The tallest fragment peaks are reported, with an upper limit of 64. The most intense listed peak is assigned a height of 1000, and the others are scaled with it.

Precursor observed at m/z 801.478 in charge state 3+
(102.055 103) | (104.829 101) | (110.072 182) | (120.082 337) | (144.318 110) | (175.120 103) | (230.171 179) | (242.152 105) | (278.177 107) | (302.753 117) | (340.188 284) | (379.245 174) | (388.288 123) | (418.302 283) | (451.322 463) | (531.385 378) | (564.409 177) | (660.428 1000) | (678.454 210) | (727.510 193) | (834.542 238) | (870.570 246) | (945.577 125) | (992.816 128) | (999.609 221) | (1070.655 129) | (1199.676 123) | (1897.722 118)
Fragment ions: 660.428 b3, 451.322 y1, 531.385 b2, 340.188 int(LEP), 418.302 b1, 870.570 b5, 834.542 y5, 999.609 b6, 678.454 y3, 564.409 y2, 1070.655 b7, 945.577 y6-17, 242.152 int(IQ), 102.055 imm(E)
Rank 1: (tmtpro)-LLEPLEAEIQQGVNLK(tmtpro) - very high, 99%
PTMs: a TMTpro tag on the N-terminus and a TMTpro tag on K16 | Matched intensity: 65%

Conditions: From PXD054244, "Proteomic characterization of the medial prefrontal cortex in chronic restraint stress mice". organism=Mus musculus. The sample: material: medial prefrontal cortex. The proteins were cleaved with trypsin. Recorded on Orbitrap Fusion Lumos.